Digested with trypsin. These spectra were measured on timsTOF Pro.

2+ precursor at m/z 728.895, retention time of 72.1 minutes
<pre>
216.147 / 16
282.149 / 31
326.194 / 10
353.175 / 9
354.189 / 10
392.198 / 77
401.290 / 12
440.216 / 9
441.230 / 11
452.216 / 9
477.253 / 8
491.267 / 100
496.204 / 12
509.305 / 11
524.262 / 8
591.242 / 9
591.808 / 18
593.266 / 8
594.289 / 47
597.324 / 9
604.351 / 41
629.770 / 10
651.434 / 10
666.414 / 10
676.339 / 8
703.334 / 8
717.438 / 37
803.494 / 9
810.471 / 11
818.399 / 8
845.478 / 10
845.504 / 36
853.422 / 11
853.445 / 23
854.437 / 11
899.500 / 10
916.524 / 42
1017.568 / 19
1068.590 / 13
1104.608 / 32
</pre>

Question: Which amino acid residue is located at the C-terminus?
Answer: K = lysine.

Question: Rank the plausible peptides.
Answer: [Gln->pyro-Glu]-QVAASTAQLLVAC[Propionamide]K (99%)

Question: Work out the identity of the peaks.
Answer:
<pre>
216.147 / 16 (?)
282.149 / 31 (b3)
326.194 / 10 (?)
353.175 / 9 (?)
354.189 / 10 (?)
392.198 / 77 (y3)
401.290 / 12 (?)
440.216 / 9 (b5)
441.230 / 11 (?)
452.216 / 9 (?)
477.253 / 8 (?)
491.267 / 100 (y4)
496.204 / 12 (?)
509.305 / 11 (?)
524.262 / 8 (?)
591.242 / 9 (?)
591.808 / 18 (?)
593.266 / 8 (?)
594.289 / 47 (b7-H2O)
597.324 / 9 (?)
604.351 / 41 (y5)
629.770 / 10 (?)
651.434 / 10 (?)
666.414 / 10 (?)
676.339 / 8 (?)
703.334 / 8 (?)
717.438 / 37 (y6)
803.494 / 9 (?)
810.471 / 11 (?)
818.399 / 8 (?)
845.478 / 10 (?)
845.504 / 36 (y7)
853.422 / 11 (?)
853.445 / 23 (b9)
854.437 / 11 (?)
899.500 / 10 (y8-NH3)
916.524 / 42 (y8)
1017.568 / 19 (y9)
1068.590 / 13 (?)
1104.608 / 32 (y10)
</pre>